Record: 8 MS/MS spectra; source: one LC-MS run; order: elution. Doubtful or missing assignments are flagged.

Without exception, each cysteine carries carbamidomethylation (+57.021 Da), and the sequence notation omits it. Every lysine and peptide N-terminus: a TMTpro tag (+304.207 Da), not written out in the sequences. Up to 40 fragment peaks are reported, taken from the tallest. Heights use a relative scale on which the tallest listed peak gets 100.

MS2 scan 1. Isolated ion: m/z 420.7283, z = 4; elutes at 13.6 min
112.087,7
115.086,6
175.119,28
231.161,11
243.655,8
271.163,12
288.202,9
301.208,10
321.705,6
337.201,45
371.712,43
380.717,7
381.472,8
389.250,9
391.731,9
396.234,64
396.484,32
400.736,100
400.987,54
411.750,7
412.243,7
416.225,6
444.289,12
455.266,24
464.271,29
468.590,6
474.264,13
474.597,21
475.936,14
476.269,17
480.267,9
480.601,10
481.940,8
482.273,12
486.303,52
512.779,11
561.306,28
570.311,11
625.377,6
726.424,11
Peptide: RPDS[Phospho]PTRPTLR (90%); else RPDSPT[Phospho]RPTLR (5%)
The site of the modification is ambiguous.
PTMs: phosphorylation on S4 | Formula: C62[13C]7H120N21[15N]2O23P | Precursor error: +0.0 ppm | Backbone bonds with an ion: 7 of 10
Peaks accounted for (best match):
396.234 precursor-H3PO4++++
486.303 y4
337.201 b3++
371.712 b4-H3PO4++
396.484 precursor-H3PO4++++ M+1
175.119 y1
561.306 y10-H3PO4++
455.266 y8-H3PO4++
512.779 y9-H3PO4++
231.161 b1++
726.424 y6-NH3
389.250 y3
288.202 y2
243.655 y4++
112.087 imm(R-NH3)
411.750 y7-H2O++
412.243 y7-NH3++
416.225 precursor-H2O++++
625.377 y5-NH3
321.705 y5++

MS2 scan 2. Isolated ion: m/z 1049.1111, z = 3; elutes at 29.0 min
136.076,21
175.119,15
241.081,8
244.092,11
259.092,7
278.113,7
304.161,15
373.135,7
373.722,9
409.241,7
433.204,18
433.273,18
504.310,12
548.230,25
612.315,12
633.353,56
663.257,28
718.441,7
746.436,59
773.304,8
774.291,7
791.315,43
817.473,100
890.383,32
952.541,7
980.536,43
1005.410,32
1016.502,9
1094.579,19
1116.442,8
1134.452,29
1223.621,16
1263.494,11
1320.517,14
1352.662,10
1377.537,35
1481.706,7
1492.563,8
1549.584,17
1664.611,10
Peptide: QAELAYNEEEDGDGGEEDVQDDEER (99%)
PTMs: only the fixed ones | Formula: C120[13C]7H190N32[15N]2O59 | Precursor error: +0.9 ppm | Backbone bonds with an ion: 24 of 24
Peaks accounted for:
817.473 b5
746.436 b4
633.353 b3
980.536 b6
791.315 y6
1377.537 y12
1005.410 y8
890.383 y7
1134.452 y9
663.257 y5
548.230 y4
136.076 imm(Y)
1094.579 b7
433.273 b1
433.204 y3
1549.584 y14
1223.621 b8
175.119 y1
304.161 y2
1320.517 y11
504.310 b2
244.092 internal NE
1263.494 y10
1664.611 y15
1352.662 b9
241.081 internal EE-H2O
773.304 y6-H2O
1116.442 y9-H2O
1492.563 y13
718.441 a4
774.291 y6-NH3
278.113 internal YN
373.135 internal NEE
1481.706 b10
259.092 internal EE
952.541 a6

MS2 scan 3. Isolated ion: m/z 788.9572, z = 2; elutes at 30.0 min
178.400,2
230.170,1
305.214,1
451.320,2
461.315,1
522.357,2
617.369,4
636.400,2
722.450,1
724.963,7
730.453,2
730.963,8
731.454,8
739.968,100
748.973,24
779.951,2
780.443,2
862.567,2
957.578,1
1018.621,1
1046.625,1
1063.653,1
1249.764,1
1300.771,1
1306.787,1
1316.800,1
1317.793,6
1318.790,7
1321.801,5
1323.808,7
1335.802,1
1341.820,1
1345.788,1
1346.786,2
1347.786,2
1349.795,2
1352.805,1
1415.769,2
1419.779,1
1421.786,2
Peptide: RSS[Phospho]LLNAK (45%); else RS[Phospho]SLLNAK (35%); else RSS[Phospho]ILNAK (20%)
Peaks accounted for (best match):
739.968 precursor-H3PO4++
617.369 b3-H3PO4
862.567 y5
779.951 precursor-H2O++
780.443 precursor-NH3++
451.320 y1
636.400 y3
730.453 b4-H3PO4
522.357 y2
1018.621 y7-H3PO4
461.315 b1
305.214 cleaved tag
957.578 b6-H3PO4

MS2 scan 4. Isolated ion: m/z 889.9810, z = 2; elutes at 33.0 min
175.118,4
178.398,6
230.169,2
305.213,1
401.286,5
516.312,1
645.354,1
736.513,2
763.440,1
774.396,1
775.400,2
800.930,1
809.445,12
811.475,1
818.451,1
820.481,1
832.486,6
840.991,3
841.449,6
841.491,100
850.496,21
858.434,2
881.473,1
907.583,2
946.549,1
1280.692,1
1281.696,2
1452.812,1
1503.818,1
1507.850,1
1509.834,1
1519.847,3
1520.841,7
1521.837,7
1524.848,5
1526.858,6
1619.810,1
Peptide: S[Phospho]KTEEDILR (70%); else SKT[Phospho]EEDILR (20%)
The site of the modification is ambiguous.
Peaks accounted for (best match):
401.286 y3
175.118 y1
840.991 precursor-H3PO4++
1281.696 b6-H3PO4 M+1
907.583 b3-H3PO4
774.396 y6
1280.692 b6-H3PO4
516.312 y4
645.354 y5
305.213 cleaved tag

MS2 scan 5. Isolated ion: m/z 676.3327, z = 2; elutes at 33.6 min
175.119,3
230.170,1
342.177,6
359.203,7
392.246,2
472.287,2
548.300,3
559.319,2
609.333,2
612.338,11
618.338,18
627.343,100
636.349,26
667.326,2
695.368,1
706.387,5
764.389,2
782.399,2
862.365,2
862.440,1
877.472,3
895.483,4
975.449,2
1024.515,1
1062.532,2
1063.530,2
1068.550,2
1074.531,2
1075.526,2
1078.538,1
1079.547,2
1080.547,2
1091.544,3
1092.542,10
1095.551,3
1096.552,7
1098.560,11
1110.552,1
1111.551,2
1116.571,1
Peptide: SSS[Phospho]FSLPSR (55%); else SS[Phospho]SFSLPSR (40%)
The site of the modification is ambiguous.
Peaks accounted for (best match):
627.343 precursor-H3PO4++
359.203 y3
342.177 y3-NH3
706.387 y6
895.483 b6-H3PO4
175.119 y1
548.300 b3-H3PO4
472.287 y4
782.399 b5-H3PO4
667.326 precursor-H2O++
862.365 b5-H2O
975.449 b6-H2O
559.319 y5
392.246 b1
695.368 b4-H3PO4
862.440 y8-H3PO4

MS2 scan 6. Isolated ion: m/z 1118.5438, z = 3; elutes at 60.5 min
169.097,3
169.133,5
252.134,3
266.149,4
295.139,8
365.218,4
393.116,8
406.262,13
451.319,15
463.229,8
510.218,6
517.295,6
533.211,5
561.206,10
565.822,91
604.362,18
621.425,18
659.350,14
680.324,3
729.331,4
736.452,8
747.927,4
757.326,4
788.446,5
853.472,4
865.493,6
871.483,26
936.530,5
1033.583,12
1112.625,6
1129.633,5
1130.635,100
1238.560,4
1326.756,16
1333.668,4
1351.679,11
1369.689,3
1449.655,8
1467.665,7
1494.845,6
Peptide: TPTPST[Phospho]PGDTQPNT[Phospho]PAPVPPAEDGIK (95%)
PTMs: phosphorylation on T6 and phosphorylation on T14 | Formula: C128[13C]14H229N31[15N]4O53P2 | Precursor error: -0.9 ppm | Backbone bonds with an ion: 14 of 25
Peaks accounted for:
1130.635 y8
565.822 y8++
871.483 b6-H3PO4
604.362 b3
621.425 y3
1326.756 y10
451.319 y1
406.262 b1
1033.583 y7
561.206 internal PNT[Phospho]PA
736.452 y4
1449.655 b11-H2O
393.116 internal PNT[Phospho]
1467.665 b11
1112.625 y8-H2O
1494.845 y12
517.295 y7++
510.218 internal PPAED
865.493 y5
936.530 y6
788.446 b5
365.218 internal PAPV
266.149 internal PAP
1238.560 b9
747.927 y12++
1369.689 b11-H3PO4
169.097 internal PA

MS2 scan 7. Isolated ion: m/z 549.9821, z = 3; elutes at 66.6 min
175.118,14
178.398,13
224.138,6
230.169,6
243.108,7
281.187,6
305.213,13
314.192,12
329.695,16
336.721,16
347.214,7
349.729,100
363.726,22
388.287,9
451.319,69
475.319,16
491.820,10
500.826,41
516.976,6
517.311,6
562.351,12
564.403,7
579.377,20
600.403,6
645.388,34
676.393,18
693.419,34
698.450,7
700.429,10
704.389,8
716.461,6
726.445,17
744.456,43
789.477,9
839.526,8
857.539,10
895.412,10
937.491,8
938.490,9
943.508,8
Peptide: GLTS[Phospho]VINQK (75%); else GLT[Phospho]SVINQK (20%)
The site of the modification is ambiguous.
Peaks accounted for (best match):
451.319 y1
744.456 b5-H3PO4
693.419 y3
645.388 b4-H3PO4
579.377 y2
676.393 y3-NH3
475.319 b2
305.213 cleaved tag
562.351 y2-NH3
857.539 b6-H3PO4
789.477 y4-NH3
347.214 y3++
243.108 internal NQ

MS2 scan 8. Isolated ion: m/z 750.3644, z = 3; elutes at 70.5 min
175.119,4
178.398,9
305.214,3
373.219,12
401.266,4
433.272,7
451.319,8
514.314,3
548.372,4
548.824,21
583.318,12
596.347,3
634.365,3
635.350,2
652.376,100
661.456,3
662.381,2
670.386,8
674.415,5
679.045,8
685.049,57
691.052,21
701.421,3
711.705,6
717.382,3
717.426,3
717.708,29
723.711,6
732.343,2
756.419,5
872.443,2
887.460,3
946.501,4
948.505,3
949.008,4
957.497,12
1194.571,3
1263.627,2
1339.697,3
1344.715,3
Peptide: LGGLRPES[Phospho]PES[Phospho]LTSVSR (80%); else LGGLRPES[Phospho]PESLTS[Phospho]VSR (5%)
The site of the modification is ambiguous.
Peaks accounted for (best match):
717.708 precursor-H3PO4+++
548.824 b8-H3PO4++
957.497 y9-H3PO4
401.266 b5++
175.119 y1
514.314 b7++
305.214 cleaved tag
662.381 y6

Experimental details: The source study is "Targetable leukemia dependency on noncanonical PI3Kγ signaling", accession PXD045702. Sampled organism(s): Homo sapiens. Sample details: extract: phosphopeptide enrichment (Fe-NTA). The digesting enzyme was trypsin. Note that the data were acquired on Orbitrap Fusion Lumos with HCD fragmentation.